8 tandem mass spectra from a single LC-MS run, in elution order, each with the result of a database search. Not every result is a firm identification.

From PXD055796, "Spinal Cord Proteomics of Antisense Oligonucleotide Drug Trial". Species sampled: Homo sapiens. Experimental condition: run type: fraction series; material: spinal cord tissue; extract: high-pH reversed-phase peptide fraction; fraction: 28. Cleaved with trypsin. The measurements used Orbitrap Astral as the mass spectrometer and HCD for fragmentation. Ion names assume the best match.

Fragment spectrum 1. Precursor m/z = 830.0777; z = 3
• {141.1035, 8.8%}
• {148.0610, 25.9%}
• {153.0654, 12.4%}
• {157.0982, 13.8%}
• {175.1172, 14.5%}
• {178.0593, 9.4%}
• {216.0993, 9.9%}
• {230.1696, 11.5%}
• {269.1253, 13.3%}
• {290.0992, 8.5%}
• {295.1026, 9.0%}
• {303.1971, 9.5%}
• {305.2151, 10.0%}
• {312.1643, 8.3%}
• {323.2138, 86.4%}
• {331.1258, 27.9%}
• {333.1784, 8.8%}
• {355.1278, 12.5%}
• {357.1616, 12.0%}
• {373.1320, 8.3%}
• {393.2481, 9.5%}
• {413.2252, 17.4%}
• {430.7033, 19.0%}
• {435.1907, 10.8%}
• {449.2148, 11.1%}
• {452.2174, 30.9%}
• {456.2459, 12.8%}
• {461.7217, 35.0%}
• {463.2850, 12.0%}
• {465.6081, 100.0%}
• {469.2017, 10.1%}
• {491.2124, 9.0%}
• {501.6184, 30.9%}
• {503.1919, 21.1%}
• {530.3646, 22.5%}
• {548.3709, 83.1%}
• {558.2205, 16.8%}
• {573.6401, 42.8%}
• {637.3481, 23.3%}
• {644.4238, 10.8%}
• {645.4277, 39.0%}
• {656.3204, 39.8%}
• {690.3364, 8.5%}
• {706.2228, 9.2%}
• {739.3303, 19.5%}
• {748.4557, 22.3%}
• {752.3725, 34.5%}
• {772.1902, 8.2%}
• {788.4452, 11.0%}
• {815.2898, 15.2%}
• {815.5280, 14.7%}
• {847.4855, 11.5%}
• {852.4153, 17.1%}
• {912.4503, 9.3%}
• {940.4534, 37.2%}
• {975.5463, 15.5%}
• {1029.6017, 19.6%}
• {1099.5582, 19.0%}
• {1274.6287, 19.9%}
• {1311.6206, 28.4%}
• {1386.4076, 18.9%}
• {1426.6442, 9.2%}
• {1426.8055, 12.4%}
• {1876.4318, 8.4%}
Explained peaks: 323.21 y3 2+ | 548.37 y2 | 645.43 y3 | 940.45 b7 | 752.37 b5 | 1311.62 b10 | 331.13 int(N(deam)SQ) | 637.35 b4 | 530.36 y2-H2O | 975.55 y6 | 463.29 b2 | 847.49 y5 | 305.22 tag ion | 1426.64 b11 | 290.10 int(SSD)
Candidate peptides:
- (tmtpro)-SASSDTSEELN(deam)SQDSPPK(tmtpro), fairly high
Elemental formula: C90[13C]14H168N22[15N]4O43; Precursor error: +0.1 ppm; Matched intensity: 35%

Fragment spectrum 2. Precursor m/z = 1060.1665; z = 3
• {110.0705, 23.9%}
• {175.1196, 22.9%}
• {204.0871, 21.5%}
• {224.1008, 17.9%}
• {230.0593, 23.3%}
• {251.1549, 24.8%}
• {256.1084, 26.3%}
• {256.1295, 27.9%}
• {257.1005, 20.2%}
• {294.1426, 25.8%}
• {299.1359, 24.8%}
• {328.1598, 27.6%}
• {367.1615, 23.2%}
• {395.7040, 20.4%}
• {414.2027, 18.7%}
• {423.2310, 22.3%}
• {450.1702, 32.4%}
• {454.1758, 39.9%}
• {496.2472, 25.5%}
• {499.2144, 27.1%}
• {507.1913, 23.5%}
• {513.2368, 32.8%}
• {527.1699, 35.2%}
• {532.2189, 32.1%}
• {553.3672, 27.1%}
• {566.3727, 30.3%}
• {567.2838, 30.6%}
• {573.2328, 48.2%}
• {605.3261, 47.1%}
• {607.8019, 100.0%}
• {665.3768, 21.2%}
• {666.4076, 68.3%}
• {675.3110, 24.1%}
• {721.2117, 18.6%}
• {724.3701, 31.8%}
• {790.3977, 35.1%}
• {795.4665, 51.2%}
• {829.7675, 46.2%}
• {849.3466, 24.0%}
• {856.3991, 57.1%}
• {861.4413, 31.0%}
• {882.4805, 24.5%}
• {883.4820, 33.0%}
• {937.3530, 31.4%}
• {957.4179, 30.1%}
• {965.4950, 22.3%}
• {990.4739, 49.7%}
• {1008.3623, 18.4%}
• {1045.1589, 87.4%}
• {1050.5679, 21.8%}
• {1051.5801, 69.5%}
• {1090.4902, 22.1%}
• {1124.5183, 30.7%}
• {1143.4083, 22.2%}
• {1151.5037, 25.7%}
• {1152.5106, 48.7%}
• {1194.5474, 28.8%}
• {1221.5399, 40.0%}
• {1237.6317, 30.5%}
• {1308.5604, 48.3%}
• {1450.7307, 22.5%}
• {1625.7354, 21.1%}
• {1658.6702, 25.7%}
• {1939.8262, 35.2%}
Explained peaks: 1051.58 y7 isotope | 666.41 y3 | 990.47 b7 | 605.33 b3 | 1939.83 b15 | 790.40 b5 | 883.48 y5 isotope | 861.44 b6 | 882.48 y5 | 1450.73 y11 | 1050.57 y7
Candidate peptides:
- (tmtpro)-NDAGQAEC(cam)SC(cam)QVTVDDAPASENTK(tmtpro) as its M+3 isotope, fairly high
Elemental formula: C115[13C]14H209N33[15N]4O51S2; Matched intensity: 21%

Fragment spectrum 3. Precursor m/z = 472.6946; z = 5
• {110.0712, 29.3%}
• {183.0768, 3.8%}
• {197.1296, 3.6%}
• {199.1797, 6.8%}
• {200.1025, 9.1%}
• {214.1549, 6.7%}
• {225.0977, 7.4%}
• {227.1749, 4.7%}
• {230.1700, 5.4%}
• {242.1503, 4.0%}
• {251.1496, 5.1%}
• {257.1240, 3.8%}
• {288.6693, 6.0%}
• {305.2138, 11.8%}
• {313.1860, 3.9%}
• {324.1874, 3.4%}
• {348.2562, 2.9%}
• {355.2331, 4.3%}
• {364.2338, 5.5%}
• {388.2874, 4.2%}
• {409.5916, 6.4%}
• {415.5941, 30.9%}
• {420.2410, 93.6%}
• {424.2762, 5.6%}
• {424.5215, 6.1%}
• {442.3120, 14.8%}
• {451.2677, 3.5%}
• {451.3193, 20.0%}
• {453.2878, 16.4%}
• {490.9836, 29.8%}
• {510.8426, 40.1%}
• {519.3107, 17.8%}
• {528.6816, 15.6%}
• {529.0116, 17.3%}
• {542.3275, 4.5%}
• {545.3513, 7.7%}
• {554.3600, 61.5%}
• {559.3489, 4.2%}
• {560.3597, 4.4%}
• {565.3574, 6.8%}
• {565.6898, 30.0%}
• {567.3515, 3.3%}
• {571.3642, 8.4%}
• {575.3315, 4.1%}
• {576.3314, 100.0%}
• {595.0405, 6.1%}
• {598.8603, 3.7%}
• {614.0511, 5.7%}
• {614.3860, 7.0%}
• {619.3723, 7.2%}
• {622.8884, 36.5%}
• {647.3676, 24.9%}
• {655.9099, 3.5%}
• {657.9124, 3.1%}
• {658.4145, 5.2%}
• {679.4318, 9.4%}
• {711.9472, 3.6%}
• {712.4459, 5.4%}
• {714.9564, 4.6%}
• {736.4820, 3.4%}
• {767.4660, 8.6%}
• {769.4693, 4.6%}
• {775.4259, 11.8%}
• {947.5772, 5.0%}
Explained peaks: 576.33 b3 | 420.24 b1 | 554.36 y4 2+ | 510.84 y3 2+ | 622.89 y5 2+ | 415.59 y5 3+ | 490.98 y7 3+ | 110.07 imm H | 647.37 b4 | 451.32 y1 | 519.31 b2 | 529.01 y8 3+ isotope | 453.29 y6 3+ | 528.68 y8 3+ | 442.31 y2 2+ | 305.21 tag ion | 775.43 b5 | 679.43 y6 2+ | 200.10 int(AQ) | 571.36 y9 3+ | 545.35 y4-H2O 2+ | 225.10 int(HS) | 619.37 a4 | 614.39 y11 3+ isotope | 199.18 int(IL-CO) | 214.15 int(QI-CO) | 595.04 y10 3+ | 614.05 y11 3+ | 364.23 int(LLH) | 251.15 int(LH) | 227.17 int(IL) | 355.23 int(QIL) | 242.15 int(QI) | 313.19 int(AQI) | 257.12 int(GAQ) | 451.27 int(LLHS)
Candidate peptides:
- (tmtpro)-DVGAQILLHSHK(tmtpro)K(tmtpro) as its M+1 isotope, high
Elemental formula: C88[13C]21H183N23[15N]6O27; Matched intensity: 82%

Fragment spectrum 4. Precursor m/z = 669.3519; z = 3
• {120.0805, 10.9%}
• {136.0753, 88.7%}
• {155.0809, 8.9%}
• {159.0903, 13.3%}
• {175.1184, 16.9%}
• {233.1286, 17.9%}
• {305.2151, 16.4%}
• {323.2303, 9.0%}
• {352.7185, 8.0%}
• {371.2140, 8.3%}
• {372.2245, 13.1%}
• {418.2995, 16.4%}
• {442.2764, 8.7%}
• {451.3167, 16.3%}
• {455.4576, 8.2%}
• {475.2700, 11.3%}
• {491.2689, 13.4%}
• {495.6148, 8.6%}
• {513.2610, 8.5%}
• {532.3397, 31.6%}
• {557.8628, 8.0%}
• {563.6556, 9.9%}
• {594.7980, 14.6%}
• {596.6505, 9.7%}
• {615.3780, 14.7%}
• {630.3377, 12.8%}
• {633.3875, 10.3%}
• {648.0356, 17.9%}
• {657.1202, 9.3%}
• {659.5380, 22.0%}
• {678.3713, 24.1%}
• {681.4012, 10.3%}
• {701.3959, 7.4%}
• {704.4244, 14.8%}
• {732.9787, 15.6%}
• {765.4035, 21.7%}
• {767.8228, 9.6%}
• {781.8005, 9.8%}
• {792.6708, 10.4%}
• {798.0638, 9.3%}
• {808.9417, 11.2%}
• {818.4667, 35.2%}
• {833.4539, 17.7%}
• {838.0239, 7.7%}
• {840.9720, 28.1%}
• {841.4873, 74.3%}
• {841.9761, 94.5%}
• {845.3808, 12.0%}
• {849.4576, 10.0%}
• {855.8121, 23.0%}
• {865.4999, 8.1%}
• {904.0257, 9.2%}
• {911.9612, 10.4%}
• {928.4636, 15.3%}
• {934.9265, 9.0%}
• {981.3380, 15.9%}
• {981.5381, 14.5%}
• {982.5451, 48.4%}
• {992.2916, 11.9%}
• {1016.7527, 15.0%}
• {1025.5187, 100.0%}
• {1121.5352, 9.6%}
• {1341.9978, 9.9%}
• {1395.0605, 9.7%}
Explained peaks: 1025.52 y8 | 136.08 imm Y | 818.47 b6 | 532.34 b2 | 678.37 y5 | 765.40 y6 | 175.12 y1 | 418.30 b1 | 305.22 tag ion | 928.46 y7 | 704.42 b4 | 615.38 b3-H2O | 594.80 y9 2+ | 981.54 b7 | 159.09 imm W | 120.08 imm F | 633.39 b3 | 513.26 y8 2+
Candidate peptides:
- (tmtpro)-LNTAGGYPYSFWIGR, high
Elemental formula: C89[13C]7H137N21[15N]2O24; Precursor error: -2.2 ppm; Matched intensity: 39%

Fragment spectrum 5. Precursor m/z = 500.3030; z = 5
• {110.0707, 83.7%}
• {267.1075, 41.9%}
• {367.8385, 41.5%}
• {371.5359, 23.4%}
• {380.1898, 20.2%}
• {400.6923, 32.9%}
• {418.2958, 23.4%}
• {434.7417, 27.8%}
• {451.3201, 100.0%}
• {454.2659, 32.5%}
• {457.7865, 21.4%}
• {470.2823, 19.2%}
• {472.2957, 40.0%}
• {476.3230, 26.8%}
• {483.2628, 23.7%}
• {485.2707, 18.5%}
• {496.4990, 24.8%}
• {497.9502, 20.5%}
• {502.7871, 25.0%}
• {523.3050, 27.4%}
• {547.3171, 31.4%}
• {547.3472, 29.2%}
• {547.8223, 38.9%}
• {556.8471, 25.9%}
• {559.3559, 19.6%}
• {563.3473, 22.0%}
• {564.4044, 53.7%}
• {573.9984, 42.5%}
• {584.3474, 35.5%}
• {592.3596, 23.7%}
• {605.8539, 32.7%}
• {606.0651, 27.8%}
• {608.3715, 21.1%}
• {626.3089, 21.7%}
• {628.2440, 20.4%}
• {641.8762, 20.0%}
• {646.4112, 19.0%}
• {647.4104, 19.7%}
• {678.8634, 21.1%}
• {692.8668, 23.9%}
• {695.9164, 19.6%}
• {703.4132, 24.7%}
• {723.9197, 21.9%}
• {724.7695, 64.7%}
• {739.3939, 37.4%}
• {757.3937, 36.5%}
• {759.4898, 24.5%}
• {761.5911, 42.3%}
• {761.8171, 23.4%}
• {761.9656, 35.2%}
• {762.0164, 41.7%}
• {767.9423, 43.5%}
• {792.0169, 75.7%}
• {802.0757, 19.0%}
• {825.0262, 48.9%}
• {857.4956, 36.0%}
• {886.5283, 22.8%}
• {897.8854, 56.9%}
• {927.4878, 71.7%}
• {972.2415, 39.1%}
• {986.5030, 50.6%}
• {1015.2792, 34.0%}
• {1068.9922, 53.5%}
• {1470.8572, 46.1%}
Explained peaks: 451.32 y1 | 110.07 imm H | 564.40 y2 | 767.94 b12-H2O 2+ | 472.30 y5 2+ | 547.82 b7-NH3 2+ | 605.85 b8 2+ | 547.32 b7-H2O 2+ | 496.50 p-NH3 5+ | 759.49 b4 | 418.30 b1 | 380.19 int(LEH) | 647.41 b3 isotope | 646.41 b3
Candidate peptides:
- (tmtpro)-LIDLHTNVATAVLEHIK(tmtpro) as its M+2 isotope, medium

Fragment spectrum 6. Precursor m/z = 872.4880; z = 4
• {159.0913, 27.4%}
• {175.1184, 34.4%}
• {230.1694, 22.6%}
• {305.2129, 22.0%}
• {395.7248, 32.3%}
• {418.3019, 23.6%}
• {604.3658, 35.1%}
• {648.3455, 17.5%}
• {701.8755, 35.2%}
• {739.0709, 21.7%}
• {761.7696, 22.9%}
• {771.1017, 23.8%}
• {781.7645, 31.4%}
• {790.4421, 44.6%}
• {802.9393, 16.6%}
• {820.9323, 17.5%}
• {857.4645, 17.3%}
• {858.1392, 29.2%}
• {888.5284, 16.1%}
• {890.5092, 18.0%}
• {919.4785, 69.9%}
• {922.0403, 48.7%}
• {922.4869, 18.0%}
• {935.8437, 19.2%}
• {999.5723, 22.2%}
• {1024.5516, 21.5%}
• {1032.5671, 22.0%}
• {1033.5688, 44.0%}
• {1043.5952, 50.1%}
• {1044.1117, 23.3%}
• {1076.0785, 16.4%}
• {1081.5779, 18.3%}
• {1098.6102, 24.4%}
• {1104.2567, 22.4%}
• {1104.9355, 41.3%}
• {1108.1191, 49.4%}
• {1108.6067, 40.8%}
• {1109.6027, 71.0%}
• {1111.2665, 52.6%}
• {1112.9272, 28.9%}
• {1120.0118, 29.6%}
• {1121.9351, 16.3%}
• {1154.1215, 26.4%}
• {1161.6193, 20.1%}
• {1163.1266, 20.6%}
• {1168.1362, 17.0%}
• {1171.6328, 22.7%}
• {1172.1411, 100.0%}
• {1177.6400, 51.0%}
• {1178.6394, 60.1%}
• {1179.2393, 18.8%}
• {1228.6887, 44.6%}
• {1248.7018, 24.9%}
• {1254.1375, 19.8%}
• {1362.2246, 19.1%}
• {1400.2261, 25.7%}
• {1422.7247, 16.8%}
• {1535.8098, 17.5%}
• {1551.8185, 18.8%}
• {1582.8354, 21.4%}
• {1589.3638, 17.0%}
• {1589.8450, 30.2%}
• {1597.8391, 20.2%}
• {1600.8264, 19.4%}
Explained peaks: 919.48 b5 | 1178.64 y11 isotope | 1177.64 y11 | 790.44 b4 | 604.37 b3 | 175.12 y1 | 159.09 imm W | 1098.61 y18-H2O 2+ | 418.30 b1 | 1171.63 y19 2+ | 305.21 tag ion | 1032.57 b6 | 1163.13 y19-NH3 2+ | 648.35 y6-H2O
Candidate peptides:
- (tmtpro)-IGEWELIQESGVPLK(tmtpro)PLFGPGYTGIR and a sodium ion in place of a proton (+21.982 Da), position not fixed by the fragments, low

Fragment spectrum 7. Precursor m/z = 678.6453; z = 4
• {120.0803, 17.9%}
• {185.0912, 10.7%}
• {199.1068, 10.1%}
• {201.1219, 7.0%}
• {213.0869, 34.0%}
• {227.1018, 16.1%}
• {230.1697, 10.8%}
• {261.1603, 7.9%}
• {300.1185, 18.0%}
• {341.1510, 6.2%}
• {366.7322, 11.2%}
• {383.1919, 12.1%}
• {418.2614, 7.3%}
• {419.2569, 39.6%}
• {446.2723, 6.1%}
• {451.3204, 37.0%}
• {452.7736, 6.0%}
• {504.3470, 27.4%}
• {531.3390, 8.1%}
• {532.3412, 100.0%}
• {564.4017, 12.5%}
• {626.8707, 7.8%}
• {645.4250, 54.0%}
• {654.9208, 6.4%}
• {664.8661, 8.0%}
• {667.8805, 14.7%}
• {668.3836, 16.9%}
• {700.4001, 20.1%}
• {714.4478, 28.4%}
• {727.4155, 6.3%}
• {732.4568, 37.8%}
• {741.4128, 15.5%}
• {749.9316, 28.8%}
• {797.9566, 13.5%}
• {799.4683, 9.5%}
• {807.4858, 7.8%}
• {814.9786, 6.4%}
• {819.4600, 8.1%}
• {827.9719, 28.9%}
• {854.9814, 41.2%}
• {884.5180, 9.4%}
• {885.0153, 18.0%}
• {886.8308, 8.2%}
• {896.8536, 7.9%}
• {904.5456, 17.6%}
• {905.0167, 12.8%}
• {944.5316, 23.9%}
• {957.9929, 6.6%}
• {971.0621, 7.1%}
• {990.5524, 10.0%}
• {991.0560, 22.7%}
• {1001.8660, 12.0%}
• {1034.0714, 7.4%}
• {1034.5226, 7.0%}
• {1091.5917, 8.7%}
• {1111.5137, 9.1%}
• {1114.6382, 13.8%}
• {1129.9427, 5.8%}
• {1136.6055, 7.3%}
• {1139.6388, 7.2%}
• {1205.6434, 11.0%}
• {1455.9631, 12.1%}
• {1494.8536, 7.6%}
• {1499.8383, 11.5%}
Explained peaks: none made
Candidate peptides: no confident match

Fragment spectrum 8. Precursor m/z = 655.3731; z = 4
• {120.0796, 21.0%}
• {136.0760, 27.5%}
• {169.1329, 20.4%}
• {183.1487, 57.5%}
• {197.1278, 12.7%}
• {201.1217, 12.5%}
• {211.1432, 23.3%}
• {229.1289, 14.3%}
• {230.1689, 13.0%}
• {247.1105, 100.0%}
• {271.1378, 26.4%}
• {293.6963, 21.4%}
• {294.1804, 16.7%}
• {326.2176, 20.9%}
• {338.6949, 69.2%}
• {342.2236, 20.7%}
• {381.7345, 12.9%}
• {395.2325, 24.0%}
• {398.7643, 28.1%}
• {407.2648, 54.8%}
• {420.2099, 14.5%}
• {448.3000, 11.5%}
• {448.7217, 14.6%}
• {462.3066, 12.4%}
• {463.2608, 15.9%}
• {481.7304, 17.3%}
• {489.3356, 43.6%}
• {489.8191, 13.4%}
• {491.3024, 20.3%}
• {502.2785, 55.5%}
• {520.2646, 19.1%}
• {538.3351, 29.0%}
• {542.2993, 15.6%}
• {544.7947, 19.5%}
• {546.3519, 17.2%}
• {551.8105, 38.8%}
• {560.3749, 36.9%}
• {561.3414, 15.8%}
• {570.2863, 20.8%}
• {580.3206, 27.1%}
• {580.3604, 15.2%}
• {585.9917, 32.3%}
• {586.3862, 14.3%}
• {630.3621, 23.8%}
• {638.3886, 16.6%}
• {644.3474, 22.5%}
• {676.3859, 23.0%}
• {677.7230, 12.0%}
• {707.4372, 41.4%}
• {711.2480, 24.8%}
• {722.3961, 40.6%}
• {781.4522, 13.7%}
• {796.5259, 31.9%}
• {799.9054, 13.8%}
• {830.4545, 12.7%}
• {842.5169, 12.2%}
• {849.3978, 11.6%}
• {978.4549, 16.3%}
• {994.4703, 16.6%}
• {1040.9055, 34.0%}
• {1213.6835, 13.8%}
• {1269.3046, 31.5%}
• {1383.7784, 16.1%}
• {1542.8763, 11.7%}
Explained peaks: 247.11 y2 | 338.69 b3 2+ | 502.28 b6 2+ | 407.26 int(VPIP) | 722.40 b11 2+ | 551.81 b7 2+ | 136.08 imm Y | 580.32 b8 2+ | 271.14 int(GVN) | 395.23 b4 2+ | 676.39 b3 | 644.35 b9 2+ | 294.18 int(PVP) | 1542.88 b12
Candidate peptides:
- (tmtpro)-YAHLVDVGQVGVNVPIPVPLPM, medium